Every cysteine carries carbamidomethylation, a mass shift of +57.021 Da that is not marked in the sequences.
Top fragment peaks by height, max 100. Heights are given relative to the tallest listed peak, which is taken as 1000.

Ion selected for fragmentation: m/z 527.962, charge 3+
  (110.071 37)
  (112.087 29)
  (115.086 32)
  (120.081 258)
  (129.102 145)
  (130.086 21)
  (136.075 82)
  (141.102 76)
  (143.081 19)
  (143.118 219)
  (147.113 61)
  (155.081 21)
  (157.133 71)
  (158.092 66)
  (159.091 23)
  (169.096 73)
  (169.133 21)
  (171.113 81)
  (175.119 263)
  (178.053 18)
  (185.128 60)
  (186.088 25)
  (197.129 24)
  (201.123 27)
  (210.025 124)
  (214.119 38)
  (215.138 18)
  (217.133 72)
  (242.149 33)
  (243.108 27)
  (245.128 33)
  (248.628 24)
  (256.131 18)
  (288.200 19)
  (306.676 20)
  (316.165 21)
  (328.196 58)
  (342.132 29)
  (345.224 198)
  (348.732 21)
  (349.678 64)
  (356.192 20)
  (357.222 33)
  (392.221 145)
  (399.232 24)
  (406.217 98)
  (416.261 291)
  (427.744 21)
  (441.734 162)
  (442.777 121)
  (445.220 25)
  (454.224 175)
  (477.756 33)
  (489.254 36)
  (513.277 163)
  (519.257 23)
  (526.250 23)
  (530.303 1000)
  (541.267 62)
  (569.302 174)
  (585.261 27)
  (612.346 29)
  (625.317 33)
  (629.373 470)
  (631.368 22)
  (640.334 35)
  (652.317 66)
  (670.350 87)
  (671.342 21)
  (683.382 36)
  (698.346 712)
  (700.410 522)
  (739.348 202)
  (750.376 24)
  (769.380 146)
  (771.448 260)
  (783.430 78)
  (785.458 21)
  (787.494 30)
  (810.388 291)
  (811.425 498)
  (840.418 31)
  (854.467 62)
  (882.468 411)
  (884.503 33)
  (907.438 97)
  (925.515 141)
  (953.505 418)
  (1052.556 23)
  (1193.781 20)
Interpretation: LSRPDELAAVNAGLR
P(correct): 99%
Molecular formula: C67H116N22O22
Theoretical neutral mass: 1580.8635 Da
Share of listed intensity explained: 71%
Bonds covered: 12 of 14
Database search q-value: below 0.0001
Source protein: Diguanylate cyclase/phosphodiesterase (RAM_14610, A0A9R0NVP8)
Protein positions: 370-384
Observed mass: 1580.864 Da
Order taken from the database: L1-S2, P4-D5
Matched peaks:
Imm-R-NH3 112.087
int. AA-CO 115.086
int. AA 143.081
int. AV-CO 143.118
int. LA-CO 157.133
y1-NH3 158.092
int. AV 171.113
y1 175.119
int. LA 185.128
int. NA 186.088
b2 201.123
int. VN 214.119
int. AAV 242.149
int. NAG 243.108
y2 288.200
y6-NH3^2 306.676
y3-NH3 328.196
int. PDE 342.132
y3 345.224
b6^2 349.678
int. AAVN 356.192
b3 357.222
y4-NH3 399.232
b7^2 406.217
y4 416.261
b8^2 441.734
y5-NH3 513.277
int. PDELA 526.250
y5 530.303
b5 569.302
y6-NH3 612.346
y6 629.373
a6 670.350
y7-NH3 683.382
b6 698.346
y7 700.410
y8 771.448
a7 783.430
b7 811.425
a8 854.467
b8 882.468
a9 925.515
b9 953.505

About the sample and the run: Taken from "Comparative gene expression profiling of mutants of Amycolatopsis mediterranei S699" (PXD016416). Species: Amycolatopsis mediterranei S699. Sample conditions: material: cells. Protease: trypsin. Instrument: Q Exactive.